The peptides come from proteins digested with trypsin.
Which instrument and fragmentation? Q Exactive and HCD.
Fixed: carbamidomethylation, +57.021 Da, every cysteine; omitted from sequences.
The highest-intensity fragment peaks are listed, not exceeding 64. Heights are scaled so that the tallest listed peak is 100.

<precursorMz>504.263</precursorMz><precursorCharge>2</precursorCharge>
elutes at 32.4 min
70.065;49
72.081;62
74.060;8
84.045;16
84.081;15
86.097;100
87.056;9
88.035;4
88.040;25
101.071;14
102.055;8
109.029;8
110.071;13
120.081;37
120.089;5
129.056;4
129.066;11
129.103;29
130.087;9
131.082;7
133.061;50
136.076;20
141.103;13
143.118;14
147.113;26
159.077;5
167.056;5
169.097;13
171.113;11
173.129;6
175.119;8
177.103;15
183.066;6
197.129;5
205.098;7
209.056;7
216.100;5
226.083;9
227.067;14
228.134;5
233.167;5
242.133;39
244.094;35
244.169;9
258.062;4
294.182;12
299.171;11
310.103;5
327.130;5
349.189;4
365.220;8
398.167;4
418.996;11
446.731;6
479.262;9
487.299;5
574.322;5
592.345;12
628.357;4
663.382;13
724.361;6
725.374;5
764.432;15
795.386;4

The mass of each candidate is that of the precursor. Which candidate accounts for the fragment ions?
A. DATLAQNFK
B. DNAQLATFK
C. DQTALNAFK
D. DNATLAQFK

Which one? C, DQTALNAFK. b and y ion matches: 2 for A, 2 for B, 8 for C and 2 for D.

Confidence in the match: near certain
Peak annotations: Imm-T at 74.06, Imm-Q-NH3 at 84.05, Imm-K-NH3 at 84.08, Imm-L/I at 86.10, Imm-N at 87.06, a1+ at 88.04, Imm-Q at 101.07, Imm-F at 120.08, y1-H2O+ at 129.10, y1-NH3+ at 130.09, y1+ at 147.11, a2+ at 216.10, b2-H2O+ at 226.08, b2-NH3+ at 227.07, b2+ at 244.09, y2+ at 294.18, internal-ALN at 299.17, b3-H2O+ at 327.13, y3+ at 365.22, b4-H2O+ at 398.17, y4+ at 479.26, y5+ at 592.35, y6+ at 663.38, y7+ at 764.43